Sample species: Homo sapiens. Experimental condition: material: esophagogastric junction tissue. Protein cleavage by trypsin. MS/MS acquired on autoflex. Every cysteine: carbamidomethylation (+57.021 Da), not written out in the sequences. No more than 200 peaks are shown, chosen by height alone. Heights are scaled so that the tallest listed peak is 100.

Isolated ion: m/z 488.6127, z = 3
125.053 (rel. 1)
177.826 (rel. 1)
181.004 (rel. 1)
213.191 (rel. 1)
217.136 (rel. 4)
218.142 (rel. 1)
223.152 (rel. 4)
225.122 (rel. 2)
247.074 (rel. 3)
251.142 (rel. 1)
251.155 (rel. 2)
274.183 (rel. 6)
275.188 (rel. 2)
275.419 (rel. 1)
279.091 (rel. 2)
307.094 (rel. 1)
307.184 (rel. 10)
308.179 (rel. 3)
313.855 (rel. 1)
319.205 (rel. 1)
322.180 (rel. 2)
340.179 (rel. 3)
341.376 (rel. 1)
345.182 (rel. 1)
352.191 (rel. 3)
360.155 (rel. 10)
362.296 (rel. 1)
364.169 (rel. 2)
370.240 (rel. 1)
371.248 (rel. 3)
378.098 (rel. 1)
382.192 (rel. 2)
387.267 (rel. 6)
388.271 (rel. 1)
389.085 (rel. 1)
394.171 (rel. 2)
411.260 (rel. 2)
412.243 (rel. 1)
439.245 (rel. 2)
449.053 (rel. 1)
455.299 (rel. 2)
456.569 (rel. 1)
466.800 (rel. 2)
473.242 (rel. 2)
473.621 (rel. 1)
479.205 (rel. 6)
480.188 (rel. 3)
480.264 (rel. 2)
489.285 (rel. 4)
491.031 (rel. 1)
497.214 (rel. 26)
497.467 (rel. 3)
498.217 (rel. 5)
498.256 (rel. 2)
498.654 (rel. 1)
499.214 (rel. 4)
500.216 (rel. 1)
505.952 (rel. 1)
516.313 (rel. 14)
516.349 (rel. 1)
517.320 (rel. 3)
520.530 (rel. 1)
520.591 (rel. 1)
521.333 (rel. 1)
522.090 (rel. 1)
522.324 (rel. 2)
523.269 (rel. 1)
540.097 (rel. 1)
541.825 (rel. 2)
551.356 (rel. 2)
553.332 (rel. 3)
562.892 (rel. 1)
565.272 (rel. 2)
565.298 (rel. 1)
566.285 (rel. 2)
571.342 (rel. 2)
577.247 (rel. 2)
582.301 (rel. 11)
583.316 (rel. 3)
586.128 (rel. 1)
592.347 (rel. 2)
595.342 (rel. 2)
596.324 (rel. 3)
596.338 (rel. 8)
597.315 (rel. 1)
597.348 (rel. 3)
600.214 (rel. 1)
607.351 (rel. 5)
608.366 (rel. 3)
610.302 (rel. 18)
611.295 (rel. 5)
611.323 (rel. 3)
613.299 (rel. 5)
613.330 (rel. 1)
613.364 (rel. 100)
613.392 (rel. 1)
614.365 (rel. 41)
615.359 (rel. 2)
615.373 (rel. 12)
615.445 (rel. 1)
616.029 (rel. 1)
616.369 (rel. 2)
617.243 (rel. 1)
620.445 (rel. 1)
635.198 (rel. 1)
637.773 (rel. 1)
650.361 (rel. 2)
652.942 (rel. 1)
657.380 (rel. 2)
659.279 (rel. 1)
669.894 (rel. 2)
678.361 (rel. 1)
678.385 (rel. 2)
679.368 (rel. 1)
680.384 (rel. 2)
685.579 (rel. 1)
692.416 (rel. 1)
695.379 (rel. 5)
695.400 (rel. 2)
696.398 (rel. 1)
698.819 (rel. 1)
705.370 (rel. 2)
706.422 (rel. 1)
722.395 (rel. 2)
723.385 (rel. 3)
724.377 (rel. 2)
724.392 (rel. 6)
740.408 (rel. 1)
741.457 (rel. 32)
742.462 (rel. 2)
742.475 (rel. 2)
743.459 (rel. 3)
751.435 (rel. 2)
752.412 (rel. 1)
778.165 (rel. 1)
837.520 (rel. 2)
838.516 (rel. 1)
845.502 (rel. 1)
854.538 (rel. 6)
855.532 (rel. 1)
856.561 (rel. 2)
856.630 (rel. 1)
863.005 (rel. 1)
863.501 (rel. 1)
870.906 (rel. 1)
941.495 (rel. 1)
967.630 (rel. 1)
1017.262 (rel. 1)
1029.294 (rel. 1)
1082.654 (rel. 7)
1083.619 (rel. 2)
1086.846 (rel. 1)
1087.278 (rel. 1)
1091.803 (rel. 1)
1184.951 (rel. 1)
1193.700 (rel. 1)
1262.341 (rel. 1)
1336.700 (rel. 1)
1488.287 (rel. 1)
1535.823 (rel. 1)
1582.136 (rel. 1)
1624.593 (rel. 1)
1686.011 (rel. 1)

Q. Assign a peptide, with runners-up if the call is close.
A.
* HLMDLLKPELVR (prob. 99%)

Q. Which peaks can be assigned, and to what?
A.
* 613.364 = y5
* 614.365 = y5 isotope
* 741.457 = y6
* 497.214 = b4
* 610.302 = b5
* 516.313 = y4
* 615.373 = y5 2nd isotope
* 582.301 = a5
* 307.184 = y5(2+)
* 360.155 = int(LMD)
* 596.338 = y5-17
* 1082.654 = y9
* 387.267 = y3
* 274.183 = y2
* 479.205 = b4-18
* 854.538 = y7
* 498.217 = b4 isotope
* 607.351 = y10(2+)
* 223.152 = a2
* 723.385 = b6
* 517.320 = y4 isotope
* 247.074 = int(MD)
* 251.155 = b2
* 742.462 = y6 isotope
* 595.342 = y5-18
* 275.188 = y2 isotope
* 705.370 = b6-18
* 382.192 = b3
* 837.520 = y7-17
* 473.242 = int(LMDL)
* 541.825 = y9(2+)
* 370.240 = y3-17
* 388.271 = y3 isotope
* 967.630 = y8

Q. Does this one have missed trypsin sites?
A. No missed cleavages.

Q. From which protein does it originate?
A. Gamma-tubulin complex component 3 (TUBGCP3, Q96CW5), residues 576 to 587.

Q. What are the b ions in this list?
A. b2, b3, b4, b5 and b6.